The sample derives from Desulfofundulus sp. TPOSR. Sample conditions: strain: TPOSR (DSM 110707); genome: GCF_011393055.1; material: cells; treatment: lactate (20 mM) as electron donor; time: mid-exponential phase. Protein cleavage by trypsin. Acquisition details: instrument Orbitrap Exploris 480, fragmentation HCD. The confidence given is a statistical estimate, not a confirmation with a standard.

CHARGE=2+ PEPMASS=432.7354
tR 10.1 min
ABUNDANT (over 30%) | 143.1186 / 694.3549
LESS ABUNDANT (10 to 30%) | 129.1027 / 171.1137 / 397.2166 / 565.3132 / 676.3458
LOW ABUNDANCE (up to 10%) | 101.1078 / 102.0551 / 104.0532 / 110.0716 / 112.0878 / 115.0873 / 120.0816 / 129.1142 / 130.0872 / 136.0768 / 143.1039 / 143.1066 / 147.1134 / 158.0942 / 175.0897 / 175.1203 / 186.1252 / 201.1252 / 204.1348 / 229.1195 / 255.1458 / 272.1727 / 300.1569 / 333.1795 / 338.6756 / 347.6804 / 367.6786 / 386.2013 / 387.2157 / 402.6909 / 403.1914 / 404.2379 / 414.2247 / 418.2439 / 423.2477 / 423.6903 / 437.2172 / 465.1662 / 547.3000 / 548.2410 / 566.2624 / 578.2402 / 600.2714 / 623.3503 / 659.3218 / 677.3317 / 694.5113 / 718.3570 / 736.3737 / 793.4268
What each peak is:
y1 +K 147.11
y3 +RD 418.24
y4 +F 565.31
y5 +E 694.35
y5++ 347.68
y6 +V 793.43
y6++ 397.22
b2 +AV 171.11
b3 +E 300.16
b6 +FRD 718.36
y1-H2O 129.10
y1-NH3 130.09
y4-H2O 547.30
y5-H2O 676.35
y5-NH3 677.33
y5-H2O++ 338.68
a2 143.12
int(VE-CO) 201.13
int(VE) 229.12
immonium K 101.11
immonium E 102.06
immonium R-NH3 112.09
immonium F 120.08
immonium R 129.11
Possible peptides: {"AVEFRDK": "fairly high"}
Elemental formula: C38H61N11O12